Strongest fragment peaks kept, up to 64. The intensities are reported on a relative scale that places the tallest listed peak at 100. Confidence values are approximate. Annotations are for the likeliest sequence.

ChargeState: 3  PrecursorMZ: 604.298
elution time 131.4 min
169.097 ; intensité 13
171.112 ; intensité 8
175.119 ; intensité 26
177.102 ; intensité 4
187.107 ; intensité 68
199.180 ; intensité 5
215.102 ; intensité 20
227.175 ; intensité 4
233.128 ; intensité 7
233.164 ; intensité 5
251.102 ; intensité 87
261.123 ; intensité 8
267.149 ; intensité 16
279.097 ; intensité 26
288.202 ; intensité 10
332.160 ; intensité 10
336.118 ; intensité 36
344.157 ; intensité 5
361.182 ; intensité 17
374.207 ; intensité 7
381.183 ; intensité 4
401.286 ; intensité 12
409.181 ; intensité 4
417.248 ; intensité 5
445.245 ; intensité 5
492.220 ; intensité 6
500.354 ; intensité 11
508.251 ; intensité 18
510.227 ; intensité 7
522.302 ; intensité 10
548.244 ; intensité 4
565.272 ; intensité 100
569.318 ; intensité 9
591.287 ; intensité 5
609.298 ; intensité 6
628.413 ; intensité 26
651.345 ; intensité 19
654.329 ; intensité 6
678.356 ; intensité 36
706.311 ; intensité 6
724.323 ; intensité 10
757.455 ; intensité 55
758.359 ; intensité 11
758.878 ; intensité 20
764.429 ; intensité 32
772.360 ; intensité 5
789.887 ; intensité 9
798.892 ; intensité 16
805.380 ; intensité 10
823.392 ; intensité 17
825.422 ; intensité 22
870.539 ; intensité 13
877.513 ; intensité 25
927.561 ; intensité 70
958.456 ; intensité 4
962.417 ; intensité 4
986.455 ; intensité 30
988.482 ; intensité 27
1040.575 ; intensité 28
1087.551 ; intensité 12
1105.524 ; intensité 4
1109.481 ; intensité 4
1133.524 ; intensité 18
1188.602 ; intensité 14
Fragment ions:
m/z 175.119: y1 +R
m/z 361.182: y3 +GE
m/z 508.251: y4 +F
m/z 565.272: y5 +G
m/z 678.356: y6 +L
m/z 825.422: y7 +F
m/z 988.482: y8 +Y
m/z 1087.551: y9 +V
m/z 1188.602: y10 +T
m/z 798.892: y14^2
m/z 215.102: b2 +DV
m/z 724.323: b7
m/z 823.392: b8 +V
m/z 986.455: b9 +Y
m/z 1133.524: b10 +F
m/z 344.157: y3-17
m/z 548.244: y5-17
m/z 654.329: y11-18^2
m/z 789.887: y14-18^2
m/z 706.311: b7-18
m/z 805.380: b8-18
m/z 187.107: a2
m/z 958.456: a9
m/z 1105.524: a10
m/z 171.112: int LG
m/z 409.181: int VGDH
Top candidate: DVVGDHTVYFLGFGER
Assignment confidence: secure
Modified residues: none; Molecular formula: C83H119N21O25; Monoisotopic mass: 1809.8686 Da; Bond coverage: 10 of 15; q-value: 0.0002; Stretches of unproven order: D1-V2, V3-H6, G14-E15

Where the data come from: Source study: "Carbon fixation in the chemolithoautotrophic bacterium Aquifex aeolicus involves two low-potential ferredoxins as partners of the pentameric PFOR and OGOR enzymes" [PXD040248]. The sample was taken from Aquifex aeolicus. Experimental condition: strain: VF5; material: cells; medium: SME mineral medium with thiosulfate under H2/CO2; time: late exponential phase; extract: total protein extract (5% SDS), S-Trap digestion. Proteins were cut into peptides with trypsin. The instrument was Q Exactive, and the fragmentation method was HCD.